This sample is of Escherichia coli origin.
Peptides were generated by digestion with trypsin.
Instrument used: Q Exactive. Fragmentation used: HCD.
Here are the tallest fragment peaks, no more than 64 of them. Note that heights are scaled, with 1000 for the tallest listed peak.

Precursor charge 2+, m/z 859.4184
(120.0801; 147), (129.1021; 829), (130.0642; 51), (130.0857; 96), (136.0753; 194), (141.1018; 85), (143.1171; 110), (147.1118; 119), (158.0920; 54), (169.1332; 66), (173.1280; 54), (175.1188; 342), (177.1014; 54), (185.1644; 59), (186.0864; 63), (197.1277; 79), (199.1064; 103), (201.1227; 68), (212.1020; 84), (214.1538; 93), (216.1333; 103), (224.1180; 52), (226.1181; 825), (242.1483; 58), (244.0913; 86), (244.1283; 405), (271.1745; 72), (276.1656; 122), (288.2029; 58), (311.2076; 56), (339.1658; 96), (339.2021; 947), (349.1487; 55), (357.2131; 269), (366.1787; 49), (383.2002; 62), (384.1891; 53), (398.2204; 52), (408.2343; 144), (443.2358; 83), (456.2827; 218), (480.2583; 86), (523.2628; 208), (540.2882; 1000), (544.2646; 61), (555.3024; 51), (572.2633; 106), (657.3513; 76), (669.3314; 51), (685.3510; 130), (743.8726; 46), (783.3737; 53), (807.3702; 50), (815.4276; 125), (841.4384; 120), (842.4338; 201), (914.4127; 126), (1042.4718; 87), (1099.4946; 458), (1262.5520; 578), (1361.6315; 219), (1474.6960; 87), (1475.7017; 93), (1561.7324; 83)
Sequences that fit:
1. [Carbamidomethyl]-VSLVYGQMNEPPGNR [fairly confident]
Modified residues: carbamidomethylation on the N-terminus; Elemental formula: C73H116N22O24S; Mass error: -1.8 ppm; Share of listed intensity explained: 72%; Species: Escherichia coli; Residues whose order the peaks leave open: P12-N14
Fragment assignments: y5 = 540.2882; b3-H2O = 339.2021; a1 = 129.1021; b2-H2O = 226.1181; y11 = 1262.5520; y10 = 1099.4946; b2 = 244.1283; y1 = 175.1188; b3 = 357.2131; y12 = 1361.6315; b4 = 456.2827; y5-NH3 = 523.2628; imm Y = 136.0753; y8 = 914.4127; a2 = 216.1333; y13 iso1 = 1475.7017; y9 = 1042.4718; y13 = 1474.6960; NE internal = 244.0913; y14 = 1561.7324; y4 = 443.2358; SL internal = 201.1227; GQ internal = 186.0864; YGQ internal = 349.1487; y1-NH3 = 158.0920; SL-CO internal = 173.1280; y7 = 783.3737; y6 = 669.3314; PPGN internal = 366.1787